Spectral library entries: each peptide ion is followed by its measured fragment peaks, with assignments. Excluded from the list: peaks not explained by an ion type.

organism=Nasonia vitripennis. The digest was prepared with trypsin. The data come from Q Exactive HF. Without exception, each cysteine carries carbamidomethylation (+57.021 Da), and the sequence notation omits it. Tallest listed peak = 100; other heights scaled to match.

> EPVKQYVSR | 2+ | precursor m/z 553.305
544.297 Th / 100 "prec-H2O²⁺"
652.340 Th / 29 "y5"
524.282 Th / 23 "y4"
84.081 Th / 18 "immonium K-NH3"
175.118 Th / 16 "y1"
780.435 Th / 15 "y6"
488.783 Th / 12 "y8²⁺"
390.721 Th / 10 "y6²⁺"
158.092 Th / 10 "y1-NH3"
228.170 Th / 7 "int(VK)"
262.151 Th / 7 "y2"
209.090 Th / 6 "b2-H2O"
879.504 Th / 6 "y7"
361.216 Th / 5 "y3"
101.071 Th / 5 "immonium Q"
199.107 Th / 4 "a2"
635.310 Th / 4 "y5-NH3"
102.055 Th / 4 "a1"
564.318 Th / 3 "b5-H2O"
440.253 Th / 3 "y7²⁺"
245.124 Th / 3 "y2-NH3"
727.371 Th / 3 "b6-H2O"
634.334 Th / 3 "y5-H2O"
84.045 Th / 3 "immonium E-H2O"
112.087 Th / 2 "immonium R-NH3"
453.284 Th / 2 "int(PVKQ)"
Certainty: 99%

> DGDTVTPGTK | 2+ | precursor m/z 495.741
402.234 Th / 100 "y4"
503.281 Th / 79 "y5"
129.102 Th / 55 "y1-H2O"
173.055 Th / 52 "b2"
602.350 Th / 44 "y6"
288.082 Th / 42 "b3"
703.400 Th / 41 "y7"
84.081 Th / 40 "immonium K-NH3"
371.118 Th / 31 "b4-H2O"
145.060 Th / 29 "a2"
147.112 Th / 28 "y1"
74.061 Th / 26 "immonium T"
389.130 Th / 25 "b4"
88.040 Th / 24 "a1"
173.128 Th / 16 "int(TV-CO)"
201.122 Th / 14 "int(TV)"
818.417 Th / 13 "y8"
130.086 Th / 13 "y1-NH3"
72.081 Th / 12 "immonium V"
217.081 Th / 12 "int(DT)"
270.071 Th / 11 "b3-H2O"
305.181 Th / 10 "y3"
485.270 Th / 9 "y5-H2O"
400.710 Th / 9 "y8-H2O²⁺"
470.187 Th / 9 "b5-H2O"
256.128 Th / 9 "int(TPG)"
343.196 Th / 8 "y7-H2O²⁺"
189.086 Th / 7 "int(DT-CO)"
486.733 Th / 5 "prec-H2O²⁺"
384.223 Th / 5 "y4-H2O"
274.103 Th / 5 "int(GDT)"
429.221 Th / 4 "y9-H2O²⁺"
584.337 Th / 4 "y6-H2O"
101.107 Th / 3 "immonium K"
Certainty: 99%

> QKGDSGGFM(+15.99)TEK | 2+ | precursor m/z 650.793
642.283 Th / 100 "prec-NH3²⁺"
641.787 Th / 73 "prec-H2O²⁺"
129.102 Th / 69 "y1-H2O"
240.133 Th / 35 "b2-NH3"
1044.427 Th / 32 "y10"
239.150 Th / 29 "b2-H2O"
980.429 Th / 25 "y10-CH4SO"
872.375 Th / 19 "y8"
147.112 Th / 17 "y1"
412.181 Th / 15 "b4-NH3"
785.345 Th / 13 "y7"
130.086 Th / 11 "y1-NH3"
808.384 Th / 11 "y8-CH4SO"
586.769 Th / 10 "y11²⁺"
411.197 Th / 9 "b4-H2O"
377.203 Th / 9 "y3"
258.144 Th / 4 "y2-H2O"
524.237 Th / 3 "y4"
987.407 Th / 3 "y9"
460.241 Th / 3 "y4-CH4SO"
257.161 Th / 3 "b2"
499.215 Th / 3 "b5-NH3"
Certainty: 99%